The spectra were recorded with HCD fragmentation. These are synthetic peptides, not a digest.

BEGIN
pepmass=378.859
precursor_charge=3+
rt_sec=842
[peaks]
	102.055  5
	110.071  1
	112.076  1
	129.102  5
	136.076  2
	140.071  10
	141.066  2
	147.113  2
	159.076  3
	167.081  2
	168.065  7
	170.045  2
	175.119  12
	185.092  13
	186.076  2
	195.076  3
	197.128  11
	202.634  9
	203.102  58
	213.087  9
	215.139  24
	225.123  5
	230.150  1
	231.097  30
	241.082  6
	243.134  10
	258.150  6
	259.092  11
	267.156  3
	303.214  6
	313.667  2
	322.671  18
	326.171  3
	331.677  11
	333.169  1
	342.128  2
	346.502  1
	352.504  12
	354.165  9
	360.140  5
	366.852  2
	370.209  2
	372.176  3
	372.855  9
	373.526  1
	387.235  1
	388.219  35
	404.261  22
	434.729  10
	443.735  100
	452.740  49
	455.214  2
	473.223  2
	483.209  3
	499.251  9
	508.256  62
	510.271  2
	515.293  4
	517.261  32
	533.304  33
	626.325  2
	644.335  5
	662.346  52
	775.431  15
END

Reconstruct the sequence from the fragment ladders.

A neutral mass of 1133.555 Da follows from the precursor at m/z 378.859 with charge 3+.

Reading the y ions from the C-terminus, with water plus a proton (19.018) as the start:
y1 175.119: +156.101 = R
y2 303.214: +128.095 = K
y3 404.261: +101.047 = T
y4 533.304: +129.043 = E
y5 662.346: +129.042 = E
y6 775.431: +113.085 = L/I
Remainder from the last y ion to MH+: 359.13 = an unassigned stretch

b series, read from the N-terminus, beginning at a proton (1.007):
b2 231.097: +230.090 = possibly E + T, or M + V (order not shown)
b3 360.140: +129.043 = E
b4 473.223: +113.083 = L/I

From these steps alone: [230.090 Da]ELEETKR. L stands for leucine or isoleucine, which have the same mass.

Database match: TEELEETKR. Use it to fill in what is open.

The gap of 230.090 is TE, calculated 230.090.
Its calculated mass is 1133.556 Da, and the precursor gives 1133.555.

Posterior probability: 99%
Peak labels: 175.119 [y1] | 303.214 [y2] | 404.261 [y3] | 202.634 [y3^2+] | 533.304 [y4] | 267.156 [y4^2+] | 662.346 [y5] | 331.677 [y5^2+] | 775.431 [y6] | 388.219 [y6^2+] | 452.740 [y7^2+] | 517.261 [y8^2+] | 231.097 [b2] | 360.140 [b3] | 473.223 [b4] | 387.235 [y3-17] | 515.293 [y4-18] | 258.150 [y4-18^2+] | 644.335 [y5-18] | 322.671 [y5-18^2+] | 443.735 [y7-18^2+] | 508.256 [y8-18^2+] | 213.087 [b2-18] | 342.128 [b3-18] | 455.214 [b4-18] | 203.102 [a2] | 372.855 [precursor-18^3+] | 215.139 [int. EL-28] | 225.123 [int. EL-18] | 230.150 [int. TK] | 241.082 [int. EE-18] | 243.134 [int. EL] | 259.092 [int. EE] | 354.165 [int. EEL-18] | 372.176 [int. EEL] | 102.055 [immonium E]